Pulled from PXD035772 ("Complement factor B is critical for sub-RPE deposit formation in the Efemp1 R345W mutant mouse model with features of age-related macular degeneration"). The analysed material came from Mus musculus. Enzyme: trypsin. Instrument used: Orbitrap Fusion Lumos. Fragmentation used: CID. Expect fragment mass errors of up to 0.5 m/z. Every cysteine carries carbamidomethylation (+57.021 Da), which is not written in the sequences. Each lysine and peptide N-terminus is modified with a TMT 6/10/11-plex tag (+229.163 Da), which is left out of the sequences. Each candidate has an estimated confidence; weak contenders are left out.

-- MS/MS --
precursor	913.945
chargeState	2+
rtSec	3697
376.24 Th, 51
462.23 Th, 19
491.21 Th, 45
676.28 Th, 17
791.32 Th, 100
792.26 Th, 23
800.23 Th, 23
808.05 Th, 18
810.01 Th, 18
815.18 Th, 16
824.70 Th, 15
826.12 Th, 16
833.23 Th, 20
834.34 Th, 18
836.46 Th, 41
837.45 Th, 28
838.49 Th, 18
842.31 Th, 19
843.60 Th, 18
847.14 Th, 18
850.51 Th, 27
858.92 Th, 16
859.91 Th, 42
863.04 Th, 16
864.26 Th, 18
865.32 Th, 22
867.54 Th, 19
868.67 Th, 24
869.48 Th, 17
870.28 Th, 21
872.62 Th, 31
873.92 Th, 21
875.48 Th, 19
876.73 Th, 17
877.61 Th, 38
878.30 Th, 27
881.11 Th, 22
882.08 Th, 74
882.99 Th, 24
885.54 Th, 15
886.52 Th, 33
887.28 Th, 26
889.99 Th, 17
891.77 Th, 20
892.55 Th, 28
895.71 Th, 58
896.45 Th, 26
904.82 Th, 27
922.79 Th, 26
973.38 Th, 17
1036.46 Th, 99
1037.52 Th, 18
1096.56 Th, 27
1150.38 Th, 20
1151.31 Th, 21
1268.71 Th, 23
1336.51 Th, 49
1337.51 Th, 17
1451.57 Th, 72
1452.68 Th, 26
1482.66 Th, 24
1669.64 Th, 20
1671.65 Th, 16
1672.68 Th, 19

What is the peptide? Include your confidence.
DTTEDSITEDDK [0.99]

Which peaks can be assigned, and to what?
376.24  y1
491.21  y2
836.46  y5
1036.46  y7
1482.66  y11
676.28  b4
791.32  b5
878.30  b6
1336.51  b10
1451.57  b11
973.38  b7-H2O
904.82  precursor-H2O++
792.26  b5 isotope
837.45  y5 isotope
1037.52  y7 isotope
1337.51  b10 isotope
1452.68  b11 isotope

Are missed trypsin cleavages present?
Zero missed sites.

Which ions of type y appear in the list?
y1, y2, y5, y7 and y11.